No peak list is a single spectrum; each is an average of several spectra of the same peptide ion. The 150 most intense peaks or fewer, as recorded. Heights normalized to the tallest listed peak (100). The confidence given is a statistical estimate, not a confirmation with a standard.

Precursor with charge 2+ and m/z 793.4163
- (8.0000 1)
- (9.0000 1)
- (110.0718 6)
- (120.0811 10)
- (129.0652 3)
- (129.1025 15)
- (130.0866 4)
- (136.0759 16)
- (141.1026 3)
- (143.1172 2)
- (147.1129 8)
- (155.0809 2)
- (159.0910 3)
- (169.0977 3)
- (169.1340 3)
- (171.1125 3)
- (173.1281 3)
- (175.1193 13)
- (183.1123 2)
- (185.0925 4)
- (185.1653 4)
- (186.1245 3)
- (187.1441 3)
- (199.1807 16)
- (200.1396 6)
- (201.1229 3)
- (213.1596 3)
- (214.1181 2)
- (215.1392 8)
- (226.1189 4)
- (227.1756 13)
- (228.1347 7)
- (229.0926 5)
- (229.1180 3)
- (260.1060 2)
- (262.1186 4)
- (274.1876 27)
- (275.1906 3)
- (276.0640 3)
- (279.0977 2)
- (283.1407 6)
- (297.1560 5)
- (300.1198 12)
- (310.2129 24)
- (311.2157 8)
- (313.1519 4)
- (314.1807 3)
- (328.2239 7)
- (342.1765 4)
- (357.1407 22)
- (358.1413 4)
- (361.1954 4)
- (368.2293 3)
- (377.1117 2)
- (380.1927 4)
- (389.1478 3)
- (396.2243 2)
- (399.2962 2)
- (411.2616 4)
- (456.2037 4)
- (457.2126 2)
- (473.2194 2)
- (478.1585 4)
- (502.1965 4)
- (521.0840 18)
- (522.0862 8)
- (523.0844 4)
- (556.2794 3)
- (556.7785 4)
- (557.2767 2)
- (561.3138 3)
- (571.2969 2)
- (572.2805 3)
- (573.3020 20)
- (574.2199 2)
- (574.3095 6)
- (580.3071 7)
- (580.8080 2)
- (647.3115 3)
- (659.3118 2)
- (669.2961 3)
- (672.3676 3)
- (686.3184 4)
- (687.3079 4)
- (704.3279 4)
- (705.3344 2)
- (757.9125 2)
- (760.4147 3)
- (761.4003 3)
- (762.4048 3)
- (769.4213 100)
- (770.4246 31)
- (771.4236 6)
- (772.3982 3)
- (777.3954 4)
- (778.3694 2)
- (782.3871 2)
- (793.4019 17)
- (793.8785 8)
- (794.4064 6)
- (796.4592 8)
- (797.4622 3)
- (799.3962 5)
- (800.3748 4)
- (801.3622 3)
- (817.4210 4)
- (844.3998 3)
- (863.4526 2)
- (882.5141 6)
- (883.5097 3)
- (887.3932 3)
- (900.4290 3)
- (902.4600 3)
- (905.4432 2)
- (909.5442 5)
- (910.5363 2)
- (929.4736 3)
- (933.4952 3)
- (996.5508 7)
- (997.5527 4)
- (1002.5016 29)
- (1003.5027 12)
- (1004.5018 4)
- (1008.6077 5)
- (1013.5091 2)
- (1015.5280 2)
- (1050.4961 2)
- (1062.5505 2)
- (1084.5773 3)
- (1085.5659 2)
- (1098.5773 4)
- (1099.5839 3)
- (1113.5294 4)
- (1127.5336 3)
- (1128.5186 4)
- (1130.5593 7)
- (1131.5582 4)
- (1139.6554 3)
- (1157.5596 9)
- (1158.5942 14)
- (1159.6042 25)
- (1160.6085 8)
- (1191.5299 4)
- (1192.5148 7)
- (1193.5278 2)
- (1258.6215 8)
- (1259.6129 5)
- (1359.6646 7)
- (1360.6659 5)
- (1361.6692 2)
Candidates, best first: {"LLTTC[Carboxymethyl]NIPVPSDVR": "99%"}
Modifications: carboxymethylation on C5; Calculated monoisotopic mass: 1584.8181 Da; Share of listed intensity explained: 45%; From protein: Phosphoglycerate kinase (pgk, P0A799); Location: 245-258; Order not fixed by the main ion series: P10-D12
Fragment annotation: y_1 (175.1193); y_2 (274.1876); y_5 (573.3020); y_6 (672.3676); y_7 (769.4213); y_8 (882.5141); y_9 (996.5508); y_10 (1157.5596); y_11 (1258.6215); y_12 (1359.6646); b_2 (227.1756); b_3 (328.2239); b_6 (704.3279); b_7 (817.4210); y_5-NH3 (556.2794); b_3-H2O (310.2129); b_4-H2O (411.2616); b_5-H2O (572.2805); b_6-H2O (686.3184); b_6-NH3 (687.3079); b_7-H2O (799.3962); b_7-NH3 (800.3748); a_2 (199.1807); internal PS (185.0925); internal LT-CO (187.1441); internal NI-CO (200.1396); internal LT (215.1392); internal NI (228.1347); internal C[Carboxymethyl]N (276.0640); internal PSD (300.1198); internal TC[Carboxymethyl]N (377.1117); internal C[Carboxymethyl]NI (389.1478); internal TTC[Carboxymethyl]N (478.1585); y_2 13C (275.1906); b_3-H2O 13C (311.2157); y_5 13C (574.3095); b_6 13C (705.3344); y_7 13C (770.4246); y_7 13C2 (771.4236); y_8 13C (883.5097); y_9 13C (997.5527); y_11 13C (1259.6129); y_12 13C (1360.6659); y_12 13C2 (1361.6692)

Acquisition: Taxonomy: Escherichia coli. Frag. method: HCD.